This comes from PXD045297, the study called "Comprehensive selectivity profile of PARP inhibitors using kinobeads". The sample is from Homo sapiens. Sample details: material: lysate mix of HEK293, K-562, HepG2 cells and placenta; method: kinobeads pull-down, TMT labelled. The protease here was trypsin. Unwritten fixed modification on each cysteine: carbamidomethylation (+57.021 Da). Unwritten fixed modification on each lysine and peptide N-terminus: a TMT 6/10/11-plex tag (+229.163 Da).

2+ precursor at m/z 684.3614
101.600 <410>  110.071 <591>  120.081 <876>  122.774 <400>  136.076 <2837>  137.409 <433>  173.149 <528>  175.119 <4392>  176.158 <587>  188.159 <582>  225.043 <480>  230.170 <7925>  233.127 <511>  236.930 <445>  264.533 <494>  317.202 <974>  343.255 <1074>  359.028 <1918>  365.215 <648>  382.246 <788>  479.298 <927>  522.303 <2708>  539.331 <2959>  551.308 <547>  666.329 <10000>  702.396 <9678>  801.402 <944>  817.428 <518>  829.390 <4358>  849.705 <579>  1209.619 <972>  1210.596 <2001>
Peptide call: SFSDYPPLGR
Assignment confidence: 99%
Modifications: only the fixed ones
Elemental formula: C60[13C]4H95N14[15N]O18
Monoisotopic mass: 1366.7084 Da
Precursor mass error: -0.1 ppm
Backbone bonds with an ion: 5 of 9
Precursor neutral mass: 1366.708 Da
Cleavage: one end was not made by the enzyme
Order not shown by the fragments: F2-S3, P6-G9
Fragment matches: 175.119 [y1]; 539.331 [y5]; 702.396 [y6]; 817.428 [y7]; 317.202 [b1]; 551.308 [b3]; 666.329 [b4]; 829.390 [b5]; 522.303 [y5-NH3]; 801.402 [a5]; 120.081 [imm. F]; 136.076 [imm. Y]; 230.170 [intact tag]